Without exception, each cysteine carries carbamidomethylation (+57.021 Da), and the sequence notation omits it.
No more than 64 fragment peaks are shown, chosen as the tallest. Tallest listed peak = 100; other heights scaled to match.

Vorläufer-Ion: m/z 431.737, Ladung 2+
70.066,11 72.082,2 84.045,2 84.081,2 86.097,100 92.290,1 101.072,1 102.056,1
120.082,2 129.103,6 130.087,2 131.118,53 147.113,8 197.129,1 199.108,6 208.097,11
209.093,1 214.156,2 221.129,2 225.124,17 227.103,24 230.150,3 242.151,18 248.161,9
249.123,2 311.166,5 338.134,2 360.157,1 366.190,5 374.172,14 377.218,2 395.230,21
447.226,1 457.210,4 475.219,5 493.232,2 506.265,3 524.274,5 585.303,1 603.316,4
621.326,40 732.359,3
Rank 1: LQPEFTK
P(correct): 99%
Alternatives: none in contention
Chemical formula: C40H63N9O12
Calculated monoisotopic mass: 861.4596 Da
Intensity explained: 81%
Backbone bonds with an ion: 5 of 6
Source protein: Thioredoxin domain-containing protein (FUG_LOCUS343290, A0A4E9EDH4)
Organism: Gibberella zeae
Order taken from the database: L1-Q2
Peak assignments: 70.066 = imm. P | 84.045 = imm. E-H2O | 84.081 = imm. K-NH3 | 86.097 = imm. L/I | 101.072 = imm. Q | 102.056 = imm. E | 120.082 = imm. F | 129.103 = y1-H2O | 130.087 = y1-NH3 | 147.113 = y1 | 199.108 = PE-CO internal | 209.093 = PE-H2O internal | 214.156 = a2 | 221.129 = FT-CO internal | 225.124 = b2-NH3 | 227.103 = PE internal | 230.150 = y2-H2O | 242.151 = b2 | 248.161 = y2 | 249.123 = FT internal | 311.166 = y5++ | 366.190 = y6-H2O++ | 374.172 = PEF internal | 377.218 = y3-H2O | 395.230 = y3 | 475.219 = PEFT internal | 506.265 = y4-H2O | 524.274 = y4 | 603.316 = y5-H2O | 621.326 = y5 | 732.359 = y6-NH3

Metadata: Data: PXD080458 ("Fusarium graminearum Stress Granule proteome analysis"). The sample was prepared from Fusarium graminearum. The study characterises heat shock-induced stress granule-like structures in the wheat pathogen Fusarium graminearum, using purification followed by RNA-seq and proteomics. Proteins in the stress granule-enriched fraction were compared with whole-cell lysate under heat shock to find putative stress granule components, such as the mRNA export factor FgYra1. Sample conditions: extract: stress granule-enriched fraction. Proteolytic enzyme: trypsin. Instrument: Q Exactive.